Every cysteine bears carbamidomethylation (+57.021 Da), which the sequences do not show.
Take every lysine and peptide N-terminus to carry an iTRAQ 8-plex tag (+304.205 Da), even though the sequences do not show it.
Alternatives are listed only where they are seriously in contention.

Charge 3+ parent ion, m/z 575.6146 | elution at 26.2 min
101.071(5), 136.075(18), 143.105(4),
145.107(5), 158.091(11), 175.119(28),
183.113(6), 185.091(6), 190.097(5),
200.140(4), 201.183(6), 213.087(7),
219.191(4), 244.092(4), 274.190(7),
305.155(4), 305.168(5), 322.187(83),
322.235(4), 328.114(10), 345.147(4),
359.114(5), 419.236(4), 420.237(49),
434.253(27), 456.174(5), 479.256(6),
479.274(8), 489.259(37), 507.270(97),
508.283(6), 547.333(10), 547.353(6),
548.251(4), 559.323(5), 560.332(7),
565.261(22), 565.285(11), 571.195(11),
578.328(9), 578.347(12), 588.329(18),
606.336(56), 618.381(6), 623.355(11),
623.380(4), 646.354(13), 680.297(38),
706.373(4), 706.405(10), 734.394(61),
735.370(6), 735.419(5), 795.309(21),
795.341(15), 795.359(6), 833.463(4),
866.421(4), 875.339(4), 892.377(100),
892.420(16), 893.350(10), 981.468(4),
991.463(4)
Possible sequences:
- DSVQVPDDQDFR 99%
PTMs: only the fixed ones
Molecular formula: C66[13C]7H113N20[15N]O27
Theoretical neutral mass: 1723.8320 Da
Protein match: START domain-containing protein (STARD10, A0ABI7ZHJ0)
Protein positions: 63-74
Precursor neutral mass: 1723.822 Da
Stretches of unproven order: P6-D7, D8-D10
Explained peaks:
mz,ion
101.07,Q immonium
158.09,y1-NH3
175.12,y1
185.09,internal PD-CO
213.09,internal PD
244.09,internal DQ
305.16,y2-NH3
322.19,y2
328.11,internal PDD
420.24,b1
456.17,internal PDDQ
479.27,a2
489.26,b2-H2O
507.27,b2
548.25,y4-NH3
571.20,internal PDDQD
578.35,a3
588.33,b3-H2O
606.34,b3
680.30,y5
706.41,a4
734.39,b4
833.46,b5
875.34,y7-NH3
892.38,y7

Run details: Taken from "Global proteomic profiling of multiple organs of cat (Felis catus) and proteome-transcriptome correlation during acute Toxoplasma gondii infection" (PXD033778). Biological source: Felis catus. Sample details: time: 7 days post-infection. Protein digestion was performed with trypsin. These spectra were measured on TripleTOF 5600.